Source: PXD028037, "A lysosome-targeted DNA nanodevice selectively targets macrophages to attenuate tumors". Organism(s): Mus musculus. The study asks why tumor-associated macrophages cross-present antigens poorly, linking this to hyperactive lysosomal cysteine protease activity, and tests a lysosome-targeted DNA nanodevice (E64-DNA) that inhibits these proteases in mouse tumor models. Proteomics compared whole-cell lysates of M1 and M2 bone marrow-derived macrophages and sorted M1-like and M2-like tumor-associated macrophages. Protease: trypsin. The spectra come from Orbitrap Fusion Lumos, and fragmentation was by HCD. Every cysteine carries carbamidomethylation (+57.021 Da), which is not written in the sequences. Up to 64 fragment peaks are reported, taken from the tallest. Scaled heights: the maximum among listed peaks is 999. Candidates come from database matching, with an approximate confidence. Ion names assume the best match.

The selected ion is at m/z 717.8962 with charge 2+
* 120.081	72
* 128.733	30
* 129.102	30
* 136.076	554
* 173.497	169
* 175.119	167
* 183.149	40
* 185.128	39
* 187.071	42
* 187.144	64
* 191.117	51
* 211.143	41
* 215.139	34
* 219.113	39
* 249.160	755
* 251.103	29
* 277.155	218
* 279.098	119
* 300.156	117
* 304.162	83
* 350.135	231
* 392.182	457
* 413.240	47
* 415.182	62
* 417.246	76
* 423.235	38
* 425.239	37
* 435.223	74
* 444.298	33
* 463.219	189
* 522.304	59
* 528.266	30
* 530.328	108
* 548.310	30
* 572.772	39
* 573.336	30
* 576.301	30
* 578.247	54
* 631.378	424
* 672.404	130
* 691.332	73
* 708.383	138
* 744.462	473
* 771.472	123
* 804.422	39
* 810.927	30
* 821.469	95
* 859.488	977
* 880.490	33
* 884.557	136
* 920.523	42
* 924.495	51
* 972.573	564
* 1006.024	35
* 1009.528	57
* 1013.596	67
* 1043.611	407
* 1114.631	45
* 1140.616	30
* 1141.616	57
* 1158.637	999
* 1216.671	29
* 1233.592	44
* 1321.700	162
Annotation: 136.08 is Y immonium, 175.12 is y1, 185.13 is int AL, 187.07 is int DA, 187.14 is int IT-CO, 215.14 is int IT, 249.16 is a2, 251.10 is int YD-CO, 277.16 is b2, 279.10 is int YD, 300.16 is int DAL, 304.16 is y2, 350.14 is int YDA, 392.18 is b3, 413.24 is int ALDI, 415.18 is int DALD, 417.25 is y3, 435.22 is a4, 463.22 is b4, 522.30 is y9²⁺, 530.33 is y4, 548.31 is a5, 576.30 is b5, 631.38 is y5, 691.33 is b6, 744.46 is y6, 859.49 is y7, 972.57 is y8, 1043.61 is y9, 1141.62 is y10-NH3, 1158.64 is y10, 1321.70 is y11
Top hit: IYDALDITLIER (99%)
Mods: none
Chemical formula: C65H107N15O21
Theoretical neutral mass: 1433.7766 Da
Precursor error: +0.9 ppm
Backbone bonds with an ion: 11 of 11
Protein: Arginine--tRNA ligase, cytoplasmic (Rars1, Q9D0I9)
Precursor neutral mass: 1433.778 Da
Likely co-fragmented peptide: AFTTELVVEAVVR (2+, m/z 717.40): 219.11 is b2, 573.34 is y5, 672.40 is y6, 771.47 is y7, 884.56 is y8, 1013.60 is y9